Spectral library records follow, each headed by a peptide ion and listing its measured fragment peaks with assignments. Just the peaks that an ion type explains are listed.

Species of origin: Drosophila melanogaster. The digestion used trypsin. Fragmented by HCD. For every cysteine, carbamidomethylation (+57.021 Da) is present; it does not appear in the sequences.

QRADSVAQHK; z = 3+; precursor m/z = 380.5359
101.072 (7) (a(1)) / 110.072 (51) (imm H) / 129.103 (31) (y(1)-H2O) / 130.087 (9) (y(1)-NH3) / 147.113 (19) (y(1)) / 200.104 (4) (internal AQ) / 242.139 (8) (y(4)++) / 266.126 (5) (internal QH) / 266.162 (32) (y(2)-H2O) / 268.141 (8) (b(2)-NH3) /
270.631 (4) (b(5)-H2O++) / 284.173 (62) (y(2)) / 285.170 (4) (b(2)) / 337.163 (25) (internal AQH) / 339.179 (4) (b(3)-NH3) / 394.221 (13) (y(3)-H2O) / 395.203 (14) (y(3)-NH3) / 412.232 (9) (y(3)) / 454.206 (24) (b(4)-NH3) / 465.258 (6) (y(4)-H2O) /
466.244 (4) (y(4)-NH3) / 471.233 (58) (b(4)) / 483.269 (100) (y(4)) / 530.271 (9) (a(5)) / 540.255 (29) (b(5)-H2O) / 541.238 (20) (b(5)-NH3) / 558.265 (99) (b(5)) / 582.337 (8) (y(5)) / 629.341 (9) (a(6)) / 640.307 (6) (b(6)-NH3) /
657.334 (15) (b(6)) / 669.372 (5) (y(6)) / 728.370 (5) (b(7)) / 839.409 (5) (b(8)-NH3)
Confidence: 99%

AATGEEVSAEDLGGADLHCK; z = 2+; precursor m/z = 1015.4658
129.103 (36) (y(1)-H2O) / 307.143 (22) (y(2)) / 444.201 (26) (y(3)) / 541.227 (25) (b(6)-H2O) / 559.234 (22) (b(6)) / 640.293 (46) (b(7)-H2O) / 658.302 (26) (b(7)) / 672.314 (19) (y(5)) / 800.371 (23) (y(7)) / 857.391 (63) (y(8)) /
970.480 (51) (y(9)) / 1085.511 (44) (y(10)) / 1214.549 (23) (y(11)) / 1285.582 (44) (y(12)) / 1372.617 (100) (y(13)) / 1471.676 (28) (y(14))
Confidence: 99%

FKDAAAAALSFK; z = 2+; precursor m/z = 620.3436
120.082 (19) (imm F) / 129.103 (100) (y(1)-H2O) / 130.087 (4) (y(1)-NH3) / 147.113 (8) (y(1)) / 214.120 (10) (internal AAA) / 258.110 (3) (internal DAA) / 259.145 (3) (b(2)-NH3) / 276.172 (13) (b(2)) / 294.182 (6) (y(2)) / 329.147 (3) (internal DAAA) /
381.215 (12) (y(3)) / 391.199 (9) (b(3)) / 494.299 (7) (y(4)) / 546.809 (7) (y(11)++) / 565.337 (7) (y(5)) / 636.373 (7) (y(6)) / 707.412 (14) (y(7)) / 778.449 (14) (y(8)) / 849.487 (16) (y(9)) / 946.506 (3) (b(10)) /
964.514 (52) (y(10))
Confidence: 99%

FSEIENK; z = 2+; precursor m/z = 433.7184
102.056 (5) (imm E) / 120.082 (100) (imm F) / 129.103 (25) (y(1)-H2O) / 130.087 (4) (y(1)-NH3) / 147.113 (9) (y(1)) / 189.088 (3) (internal SE-CO) / 199.072 (2) (internal SE-H2O) / 207.114 (20) (a(2)) / 215.140 (2) (internal EI-CO) / 217.083 (5) (internal SE) /
217.098 (5) (b(2)-H2O) / 225.124 (2) (internal EI-H2O) / 235.109 (7) (b(2)) / 243.135 (3) (internal EI) / 243.147 (2) (y(2)-H2O) / 244.130 (5) (y(2)-NH3) / 261.157 (21) (y(2)) / 330.168 (2) (internal SEI) / 346.141 (3) (b(3)-H2O) / 372.190 (8) (y(3)-H2O) /
390.200 (7) (y(3)) / 459.209 (2) (internal SEIE) / 503.285 (10) (y(4)) / 614.318 (5) (y(5)-H2O) / 632.328 (13) (y(5)) / 701.350 (3) (y(6)-H2O) / 719.360 (28) (y(6))
Confidence: 99%